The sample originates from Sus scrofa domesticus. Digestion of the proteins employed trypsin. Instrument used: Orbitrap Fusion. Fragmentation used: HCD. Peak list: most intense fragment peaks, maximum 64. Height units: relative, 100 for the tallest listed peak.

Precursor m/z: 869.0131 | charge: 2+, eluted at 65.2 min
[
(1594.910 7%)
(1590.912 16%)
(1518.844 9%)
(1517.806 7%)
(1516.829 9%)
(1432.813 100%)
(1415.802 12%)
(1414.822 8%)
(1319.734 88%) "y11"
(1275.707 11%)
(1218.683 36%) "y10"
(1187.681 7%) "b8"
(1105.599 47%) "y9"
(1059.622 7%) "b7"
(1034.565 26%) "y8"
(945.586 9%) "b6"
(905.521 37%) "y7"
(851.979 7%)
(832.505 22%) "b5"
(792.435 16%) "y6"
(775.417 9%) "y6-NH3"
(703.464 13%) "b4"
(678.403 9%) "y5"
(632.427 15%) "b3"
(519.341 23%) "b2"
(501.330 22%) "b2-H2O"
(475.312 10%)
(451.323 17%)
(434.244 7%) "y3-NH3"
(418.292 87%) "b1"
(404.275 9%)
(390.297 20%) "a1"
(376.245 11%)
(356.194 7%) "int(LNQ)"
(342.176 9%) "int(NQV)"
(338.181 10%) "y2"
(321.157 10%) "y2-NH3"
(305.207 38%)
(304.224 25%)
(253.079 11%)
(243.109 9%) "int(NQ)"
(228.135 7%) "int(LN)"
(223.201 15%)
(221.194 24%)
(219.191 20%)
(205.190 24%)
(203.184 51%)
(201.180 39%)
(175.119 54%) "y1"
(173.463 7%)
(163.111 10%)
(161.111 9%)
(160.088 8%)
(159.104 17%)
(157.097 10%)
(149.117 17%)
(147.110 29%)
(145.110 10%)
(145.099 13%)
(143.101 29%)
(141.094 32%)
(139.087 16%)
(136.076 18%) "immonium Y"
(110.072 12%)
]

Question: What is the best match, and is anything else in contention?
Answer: {"(+304.21)-LTLAELNQVLYR": 0.99}

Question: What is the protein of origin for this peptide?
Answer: Glycogen debranching enzyme (A0A8D2C351), residues 908 to 919; the same sequence is also encoded elsewhere (other genes: 37).

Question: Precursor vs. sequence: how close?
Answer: By calculation the m/z is 869.0142, which means an error of -1.3 ppm.

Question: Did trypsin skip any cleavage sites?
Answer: No missed cleavages.

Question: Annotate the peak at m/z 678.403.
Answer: The signal at m/z 678.403 is annotated y5: the last 5 residues (QVLYR), charge 1+.